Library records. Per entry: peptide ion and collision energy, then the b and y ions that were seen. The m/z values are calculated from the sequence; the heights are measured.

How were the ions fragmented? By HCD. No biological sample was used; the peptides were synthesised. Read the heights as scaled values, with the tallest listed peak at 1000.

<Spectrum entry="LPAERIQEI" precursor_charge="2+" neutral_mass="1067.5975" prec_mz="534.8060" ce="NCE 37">
<mzs>132.102 211.144 261.145 284.166 389.203 469.259 478.264 567.325 658.388 787.431 808.468 858.468 937.510 955.521</mzs>
<intensities>110 60 20 20 10 30 230 100 90 300 40 1000 40 580</intensities>
<ion>"y1" "b2" "y2" "b5++" "y3" "b8++" "y8++" "b5" "y5" "y6" "b7" "y7" "b8" "y8"</ion>
</Spectrum>

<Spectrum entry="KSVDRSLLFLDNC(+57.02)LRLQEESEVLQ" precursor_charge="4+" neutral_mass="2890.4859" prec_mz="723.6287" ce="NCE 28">
<mzs>147.076 260.160 450.269 523.803 580.345 637.859 694.880 730.056 773.070 774.896 802.081 831.438 845.095 878.118 909.488 915.813 966.030 1030.059 1094.581 1159.102 1202.618 1267.139 1316.674</mzs>
<intensities>1000 390 30 70 110 70 50 100 300 40 240 30 520 80 60 40 50 70 80 80 60 470 170</intensities>
<ion>"y1" "y2" "b8++" "b9++" "b10++" "b11++" "b12++" "b18+++" "b19+++" "b13++" "b20+++" "b14++" "b21+++" "b22+++" "b15++" "b23+++" "b16++" "b17++" "b18++" "b19++" "b20++" "b21++" "b22++"</ion>
</Spectrum>

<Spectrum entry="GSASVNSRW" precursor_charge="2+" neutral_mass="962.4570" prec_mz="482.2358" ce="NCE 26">
<mzs>145.061 205.097 216.098 303.130 331.174 361.198 374.690 380.191 402.198 410.209 448.230 453.725 562.273 661.342 748.374 759.374 819.411</mzs>
<intensities>130 80 40 140 60 40 60 20 50 160 180 30 1000 490 710 90 210</intensities>
<ion>"b2" "y1" "b3" "b4" "y5++" "y2" "y6++" "b8++" "b5" "y7++" "y3" "y8++" "y4" "y5" "y6" "b8" "y7"</ion>
</Spectrum>

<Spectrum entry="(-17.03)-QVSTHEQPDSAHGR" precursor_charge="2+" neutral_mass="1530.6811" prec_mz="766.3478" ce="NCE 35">
<mzs>175.119 232.140 369.199 440.236 527.268 536.246 567.258 617.782 642.295 661.298 665.289 739.348 793.348 867.407 996.449 1005.427 1133.508 1163.496</mzs>
<intensities>110 130 120 70 490 440 250 100 90 50 460 1000 390 400 510 80 130 40</intensities>
<ion>"y1" "y2" "y3" "y4" "y5" "b5" "y10++" "y11++" "y6" "y12++" "b6" "y7" "b7" "y8" "y9" "b9" "y10" "b11"</ion>
</Spectrum>

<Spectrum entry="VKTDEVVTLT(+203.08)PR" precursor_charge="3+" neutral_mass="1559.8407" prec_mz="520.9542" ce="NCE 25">
<mzs>175.119 228.171 272.172 287.148 329.218 336.682 386.216 395.719 436.740 444.245 445.253 573.288 576.299 672.356 689.383 771.425 790.430 872.472 889.499 985.556</mzs>
<intensities>20 650 360 10 120 40 40 30 60 140 10 280 240 1000 280 370 720 90 110 100</intensities>
<ion>"y1" "b2" "y2" "b5++" "b3" "b6++" "b7++" "y5++" "b8++" "b4" "y6++" "b5" "y3" "b6" "y4" "b7" "y5" "b8" "y6" "b9"</ion>
</Spectrum>

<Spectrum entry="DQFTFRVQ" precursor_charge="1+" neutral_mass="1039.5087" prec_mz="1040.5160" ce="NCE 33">
<mzs>147.076 244.093 246.145 391.161 402.246 492.209 549.314 650.362 795.378 797.430 894.447 925.489</mzs>
<intensities>70 420 100 190 40 160 50 40 390 90 150 1000</intensities>
<ion>"y1" "b2" "y2" "b3" "y3" "b4" "y4" "y5" "b6" "y6" "b7" "y7"</ion>
</Spectrum>

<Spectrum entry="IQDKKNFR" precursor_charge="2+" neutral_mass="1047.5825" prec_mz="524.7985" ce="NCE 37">
<mzs>175.119 242.150 322.187 346.714 357.177 404.227 436.230 468.257 564.325 692.420 807.447 935.506</mzs>
<intensities>220 140 70 140 50 100 270 170 390 510 1000 230</intensities>
<ion>"y1" "b2" "y2" "y5++" "b3" "y6++" "y3" "y7++" "y4" "y5" "y6" "y7"</ion>
</Spectrum>

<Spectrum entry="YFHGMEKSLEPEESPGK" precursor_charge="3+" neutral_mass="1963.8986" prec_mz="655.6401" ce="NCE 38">
<mzs>147.113 204.134 301.187 311.139 372.182 388.219 448.198 490.718 505.219 517.262 636.260 646.304 743.357 759.361 765.302 827.891 872.400 893.397 980.429 985.484 1072.516 1222.556</mzs>
<intensities>140 270 1000 30 220 380 280 10 100 150 90 170 720 20 170 20 70 30 10 40 70 30</intensities>
<ion>"y1" "y2" "y3" "b2" "y7++" "y4" "b3" "b8++" "b4" "y5" "b5" "y6" "y7" "y14++" "b6" "y15++" "y8" "b7" "b8" "y9" "y10" "b10"</ion>
</Spectrum>

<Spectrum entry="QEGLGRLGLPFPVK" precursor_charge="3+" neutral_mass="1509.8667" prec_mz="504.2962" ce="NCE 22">
<mzs>147.113 258.108 294.181 343.234 542.337 587.355 598.879 627.390 691.911</mzs>
<intensities>59 118 588 118 882 824 118 1000 118</intensities>
<ion>"y1" "b2" "y5++" "y3" "y10++" "y5" "y11++" "y12++" "y13++"</ion>
</Spectrum>

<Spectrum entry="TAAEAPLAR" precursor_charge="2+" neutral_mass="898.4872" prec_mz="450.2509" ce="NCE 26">
<mzs>173.092 175.119 228.650 244.129 264.169 364.208 373.172 399.727 444.209 456.293 527.330 656.373 727.410 798.447</mzs>
<intensities>520 30 30 150 20 50 70 20 30 430 440 400 1000 70</intensities>
<ion>"b2" "y1" "y4++" "b3" "y5++" "y7++" "b4" "y8++" "b5" "y4" "y5" "y6" "y7" "y8"</ion>
</Spectrum>

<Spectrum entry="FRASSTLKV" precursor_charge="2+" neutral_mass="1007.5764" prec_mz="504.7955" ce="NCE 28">
<mzs>118.086 246.181 359.265 446.256 549.278 650.326 705.414 763.410 891.505</mzs>
<intensities>23 250 23 34 23 227 11 1000 34</intensities>
<ion>"y1" "y2" "y3" "b8++" "b5" "b6" "y7" "b7" "b8"</ion>
</Spectrum>